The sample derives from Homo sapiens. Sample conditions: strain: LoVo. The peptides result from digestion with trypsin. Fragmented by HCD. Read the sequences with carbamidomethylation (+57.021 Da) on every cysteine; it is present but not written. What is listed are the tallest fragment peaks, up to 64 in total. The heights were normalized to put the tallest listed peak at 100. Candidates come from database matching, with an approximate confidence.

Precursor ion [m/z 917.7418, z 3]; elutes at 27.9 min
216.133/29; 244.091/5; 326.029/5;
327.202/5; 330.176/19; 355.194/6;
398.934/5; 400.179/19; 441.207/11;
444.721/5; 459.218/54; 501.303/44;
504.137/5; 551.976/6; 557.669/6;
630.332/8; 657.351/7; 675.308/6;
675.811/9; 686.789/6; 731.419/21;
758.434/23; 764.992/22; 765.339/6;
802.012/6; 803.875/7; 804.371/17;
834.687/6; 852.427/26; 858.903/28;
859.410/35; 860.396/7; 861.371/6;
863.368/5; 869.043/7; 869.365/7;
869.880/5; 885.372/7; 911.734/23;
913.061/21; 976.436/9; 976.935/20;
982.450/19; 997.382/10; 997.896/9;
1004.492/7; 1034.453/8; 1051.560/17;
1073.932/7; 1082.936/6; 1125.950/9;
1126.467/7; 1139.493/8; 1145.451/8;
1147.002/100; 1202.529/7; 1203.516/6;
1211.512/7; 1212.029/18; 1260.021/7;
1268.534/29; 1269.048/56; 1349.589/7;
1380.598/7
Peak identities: y(5) (501.30) | y(7) (758.43) | y(9) (1004.49) | y(12)++ (675.31) | y(14)++ (803.88) | y(17)++ (976.44) | y(20)++ (1147.00) | y(21)++ (1211.51) | y(22)++ (1268.53) | b(2) (216.13) | b(3) (330.18) | b(4) (459.22) | b(10) (1145.45) | b(17)++ (997.38) | b(19)++ (1125.95) | y(22)-NH3++ (1260.02) | b(4)-H2O (441.21) | precursor-H2O+++ (911.73) | int NE (244.09) | int KEP (355.19) | y(12)++ isotope (675.81) | y(17)++ isotope (976.94)
Best hit: SKNEPEDTEDKEGCQMDKEPSAVK
Chance of being right: 90%
Molecular formula: C110H179N31O47S2 | Mass error: +0.9 ppm | Backbone bonds with an ion: 9 of 23 | Protein match: MYND-type zinc finger-containing chromatin reader ZMYND8 (ZMYND8, Q9ULU4) | Protein positions: 610-633 | Organism: Homo sapiens | Order not fixed by the main ion series: S1-K2, P5-D7, T8-D10, K11-E12, G13-Q15, M16-D17, K18-E19, P20-K24